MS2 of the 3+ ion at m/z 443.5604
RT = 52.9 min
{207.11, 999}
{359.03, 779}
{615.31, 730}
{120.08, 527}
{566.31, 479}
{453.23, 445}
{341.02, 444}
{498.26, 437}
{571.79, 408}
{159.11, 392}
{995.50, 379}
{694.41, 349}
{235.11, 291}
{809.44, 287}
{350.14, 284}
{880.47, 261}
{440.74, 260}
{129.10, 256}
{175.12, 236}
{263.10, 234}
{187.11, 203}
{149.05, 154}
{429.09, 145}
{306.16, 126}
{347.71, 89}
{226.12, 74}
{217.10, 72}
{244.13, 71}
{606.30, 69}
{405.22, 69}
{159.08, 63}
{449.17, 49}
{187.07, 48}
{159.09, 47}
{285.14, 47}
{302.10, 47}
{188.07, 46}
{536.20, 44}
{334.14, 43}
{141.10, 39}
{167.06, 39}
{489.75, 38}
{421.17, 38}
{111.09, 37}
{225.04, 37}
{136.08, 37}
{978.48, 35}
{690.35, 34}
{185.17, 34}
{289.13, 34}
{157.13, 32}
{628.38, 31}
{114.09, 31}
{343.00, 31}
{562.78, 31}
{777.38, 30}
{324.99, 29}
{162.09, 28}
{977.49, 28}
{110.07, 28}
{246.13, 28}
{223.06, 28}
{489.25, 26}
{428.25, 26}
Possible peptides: {"VSFDADKLFMR": "99%"}
PTMs: none | Formula: C60H93N15O17S | Theoretical neutral mass: 1327.6595 Da | Error: -0.1 ppm | Matched intensity: 76% | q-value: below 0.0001 | Observed mass: 1327.659 Da
Peak annotations:
{207.11, 999} = internal SF-CO
{359.03, 779} = ?
{615.31, 730} = y10^2
{120.08, 527} = F immonium
{566.31, 479} = y4
{453.23, 445} = y3
{341.02, 444} = ?
{498.26, 437} = y8^2
{571.79, 408} = y9^2
{159.11, 392} = a2
{995.50, 379} = y8
{694.41, 349} = y5
{235.11, 291} = internal SF
{809.44, 287} = y6
{350.14, 284} = internal SFD
{880.47, 261} = y7
{440.74, 260} = y7^2
{129.10, 256} = ?
{175.12, 236} = y1
{263.10, 234} = internal FD
{187.11, 203} = b2
{149.05, 154} = ?
{429.09, 145} = ?
{306.16, 126} = y2
{347.71, 89} = y5^2
{226.12, 74} = ?
{217.10, 72} = internal SF-H2O
{244.13, 71} = internal DK
{606.30, 69} = y10-H2O^2
{405.22, 69} = y6^2
{159.08, 63} = internal DA-CO
{449.17, 49} = internal FDAD
{187.07, 48} = internal DA
{159.09, 47} = ?
{285.14, 47} = ?
{302.10, 47} = internal DAD
{188.07, 46} = ?
{536.20, 44} = ?
{334.14, 43} = internal FDA
{141.10, 39} = ?
{167.06, 39} = ?
{489.75, 38} = y8-NH3^2
{421.17, 38} = internal SFDA
{111.09, 37} = ?
{225.04, 37} = ?
{136.08, 37} = ?
{978.48, 35} = y8-NH3
{690.35, 34} = ?
{185.17, 34} = ?
{289.13, 34} = y2-NH3
{157.13, 32} = ?
{628.38, 31} = ?
{114.09, 31} = ?
{343.00, 31} = ?
{562.78, 31} = y9-H2O^2
{777.38, 30} = ?
{324.99, 29} = ?
{162.09, 28} = ?
{977.49, 28} = y8-H2O
{110.07, 28} = ?
{246.13, 28} = ?
{223.06, 28} = ?
{489.25, 26} = y8-H2O^2
{428.25, 26} = internal ADKL

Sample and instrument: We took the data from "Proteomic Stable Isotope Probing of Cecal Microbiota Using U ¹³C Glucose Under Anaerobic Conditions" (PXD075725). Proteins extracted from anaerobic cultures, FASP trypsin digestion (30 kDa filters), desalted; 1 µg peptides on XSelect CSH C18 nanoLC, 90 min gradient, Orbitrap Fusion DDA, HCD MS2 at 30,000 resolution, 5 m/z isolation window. Digest: trypsin. Instrument used: Orbitrap Fusion Lumos. Fragmentation used: HCD.